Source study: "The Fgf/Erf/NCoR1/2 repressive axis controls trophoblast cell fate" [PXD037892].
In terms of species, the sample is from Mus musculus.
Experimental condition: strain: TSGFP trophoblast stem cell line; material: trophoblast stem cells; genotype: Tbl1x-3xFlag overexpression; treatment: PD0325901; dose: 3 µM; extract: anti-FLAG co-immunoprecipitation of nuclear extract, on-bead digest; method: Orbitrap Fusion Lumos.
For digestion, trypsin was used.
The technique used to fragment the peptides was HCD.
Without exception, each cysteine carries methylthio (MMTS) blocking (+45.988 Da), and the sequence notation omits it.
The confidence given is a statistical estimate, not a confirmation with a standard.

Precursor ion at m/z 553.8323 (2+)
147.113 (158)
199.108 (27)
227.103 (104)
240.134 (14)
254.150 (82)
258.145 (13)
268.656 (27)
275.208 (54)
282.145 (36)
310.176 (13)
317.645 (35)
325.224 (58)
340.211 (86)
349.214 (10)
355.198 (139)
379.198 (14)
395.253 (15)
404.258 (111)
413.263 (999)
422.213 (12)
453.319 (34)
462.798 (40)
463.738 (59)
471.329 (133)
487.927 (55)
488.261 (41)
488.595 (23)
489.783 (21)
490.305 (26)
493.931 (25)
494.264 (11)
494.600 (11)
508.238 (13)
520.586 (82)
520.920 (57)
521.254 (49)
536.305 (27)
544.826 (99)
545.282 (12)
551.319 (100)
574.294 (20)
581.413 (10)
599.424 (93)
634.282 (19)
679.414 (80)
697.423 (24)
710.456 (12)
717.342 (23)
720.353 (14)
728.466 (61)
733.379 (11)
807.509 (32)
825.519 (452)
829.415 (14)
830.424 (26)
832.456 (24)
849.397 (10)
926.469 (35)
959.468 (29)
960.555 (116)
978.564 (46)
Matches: {"(-17.03)-QAVPEKPVKK": "99%"}
Theoretical neutral mass: 1105.6495 Da; Error: +0.5 ppm; Protein: Activated RNA polymerase II transcriptional coactivator p15 (Sub1, P11031); Protein positions: 30-39; Neutral mass: 1105.650 Da
Identified fragments: 147.113 -> y(1) +K; 275.208 -> y(2) +K; 471.329 -> y(4) +PV; 599.424 -> y(5) +K; 728.466 -> y(6) +E; 825.519 -> y(7) +P; 413.263 -> y(7)²⁺; 462.798 -> y(8)²⁺ +V; 282.145 -> b(3) +(-17.03)-QAV; 379.198 -> b(4) +P; 508.238 -> b(5) +E; 832.456 -> b(8) +KPV; 960.555 -> b(9) +K; 453.319 -> y(4)-H2O; 710.456 -> y(6)-H2O; 807.509 -> y(7)-H2O; 404.258 -> y(7)-H2O²⁺; 254.150 -> a(3); 544.826 -> parent-H2O²⁺; 199.108 -> internal PE-CO; 227.103 -> internal PE; 240.134 -> internal EK-H2O; 258.145 -> internal EK; 325.224 -> internal KPV; 355.198 -> internal PEK; 551.319 -> internal PEKPV; 679.414 -> internal PEKPVK